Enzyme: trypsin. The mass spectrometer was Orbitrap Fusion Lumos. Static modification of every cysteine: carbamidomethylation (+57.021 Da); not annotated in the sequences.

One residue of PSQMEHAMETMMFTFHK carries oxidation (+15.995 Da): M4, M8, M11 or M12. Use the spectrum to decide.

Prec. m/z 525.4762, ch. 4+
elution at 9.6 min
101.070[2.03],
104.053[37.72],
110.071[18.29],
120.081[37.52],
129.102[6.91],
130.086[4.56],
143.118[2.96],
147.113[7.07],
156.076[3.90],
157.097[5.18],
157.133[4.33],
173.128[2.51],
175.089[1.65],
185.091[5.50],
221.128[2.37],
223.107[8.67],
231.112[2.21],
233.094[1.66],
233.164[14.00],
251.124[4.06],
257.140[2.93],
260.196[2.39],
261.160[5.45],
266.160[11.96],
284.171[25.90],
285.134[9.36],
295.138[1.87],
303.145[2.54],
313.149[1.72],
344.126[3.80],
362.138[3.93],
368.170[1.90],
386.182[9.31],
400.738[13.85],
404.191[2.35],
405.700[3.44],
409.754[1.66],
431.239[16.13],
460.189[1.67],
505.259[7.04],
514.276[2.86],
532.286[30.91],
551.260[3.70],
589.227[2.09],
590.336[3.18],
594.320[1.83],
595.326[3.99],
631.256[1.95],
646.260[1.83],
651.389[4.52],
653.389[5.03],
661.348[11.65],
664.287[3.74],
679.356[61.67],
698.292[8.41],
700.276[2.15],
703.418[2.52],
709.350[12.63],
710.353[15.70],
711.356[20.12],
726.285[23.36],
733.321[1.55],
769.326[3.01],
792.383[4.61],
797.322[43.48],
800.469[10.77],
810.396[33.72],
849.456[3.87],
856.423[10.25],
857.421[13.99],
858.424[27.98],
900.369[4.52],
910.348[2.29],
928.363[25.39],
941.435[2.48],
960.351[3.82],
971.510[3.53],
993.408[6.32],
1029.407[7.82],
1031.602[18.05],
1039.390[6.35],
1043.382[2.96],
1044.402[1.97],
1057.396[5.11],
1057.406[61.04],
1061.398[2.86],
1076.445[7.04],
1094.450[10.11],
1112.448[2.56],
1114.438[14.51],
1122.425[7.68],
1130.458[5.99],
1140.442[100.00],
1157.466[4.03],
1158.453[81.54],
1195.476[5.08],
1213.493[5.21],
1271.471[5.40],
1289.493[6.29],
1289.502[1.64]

Compatible with b5 at 589.227, b6 at 726.285 and b7 at 797.322: M4. Not compatible: M8. The site that agrees with b7 at 797.322, b9 at 1057.406 and b10 at 1158.453 is M4 and not M11. Looking at b7 at 797.322, b9 at 1057.406 and b10 at 1158.453, the match is with M4, not with M12. The site turns out to be M4: PSQM(+15.99)EHAMETMMFTFHK.

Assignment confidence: 0.99
Peaks accounted for:
Imm-Q 101.07
Imm-M 104.05
Imm-H 110.07
Imm-F 120.08
y1-H2O 129.10
y1-NH3 130.09
y1 147.11
a2 157.10
b2 185.09
internal TM 233.09
internal FH-CO 257.14
y2-H2O 266.16
y2 284.17
internal FH 285.13
b3-H2O 295.14
b3 313.15
internal MET-H2O 344.13
internal MET 362.14
internal TFH-H2O 368.17
internal TFH 386.18
y6++ 405.70
y3 431.24
b4 460.19
y4-H2O 514.28
y4 532.29
b5 589.23
y5-H2O 661.35
y5 679.36
a6 698.29
b6 726.29
b7-CH4SO 733.32
a7 769.33
y6-H2O 792.38
b7 797.32
y6 810.40
a8 900.37
b8-H2O 910.35
b8 928.36
y7 941.44
b9-CH4SO 993.41
a9 1029.41
b9-H2O 1039.39
b9 1057.41
b10-CH4SO 1094.45
a10 1130.46
b10-H2O 1140.44
b10 1158.45
b11-H2O 1271.47
b11 1289.49